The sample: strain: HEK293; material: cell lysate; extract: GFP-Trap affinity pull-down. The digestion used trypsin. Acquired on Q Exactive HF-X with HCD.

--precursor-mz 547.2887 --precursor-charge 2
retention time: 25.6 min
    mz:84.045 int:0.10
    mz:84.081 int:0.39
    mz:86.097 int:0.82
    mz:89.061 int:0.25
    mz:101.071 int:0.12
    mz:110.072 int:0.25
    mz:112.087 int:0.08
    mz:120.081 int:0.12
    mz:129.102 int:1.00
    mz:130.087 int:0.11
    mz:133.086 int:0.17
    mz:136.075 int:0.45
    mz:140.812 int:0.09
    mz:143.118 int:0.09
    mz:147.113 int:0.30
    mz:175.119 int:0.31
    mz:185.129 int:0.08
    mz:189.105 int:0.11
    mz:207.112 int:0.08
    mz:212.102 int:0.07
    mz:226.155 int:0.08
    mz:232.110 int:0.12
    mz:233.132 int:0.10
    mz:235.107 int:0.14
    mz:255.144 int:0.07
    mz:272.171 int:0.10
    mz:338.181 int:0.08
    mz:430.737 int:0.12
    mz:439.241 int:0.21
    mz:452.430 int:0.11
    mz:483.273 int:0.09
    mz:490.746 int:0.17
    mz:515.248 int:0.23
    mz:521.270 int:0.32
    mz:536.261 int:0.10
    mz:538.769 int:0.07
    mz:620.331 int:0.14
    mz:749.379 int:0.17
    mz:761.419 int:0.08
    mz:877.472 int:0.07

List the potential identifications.
LCKEVPNYK [confident]

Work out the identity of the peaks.
84.045 -> immonium E-H2O, 84.081 -> immonium K-NH3, 86.097 -> immonium L/I, 129.102 -> y1-H2O, 130.087 -> y1-NH3, 136.075 -> immonium Y, 147.113 -> y1, 189.105 -> a2, 212.102 -> internal-PN, 232.110 -> internal-CK, 439.241 -> y7++, 490.746 -> y8++, 521.270 -> y4, 538.769 -> p-NH3++, 620.331 -> y5, 749.379 -> y6, 877.472 -> y7

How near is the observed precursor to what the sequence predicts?
The mass error is -0.8 ppm, as the calculated m/z is 547.2892.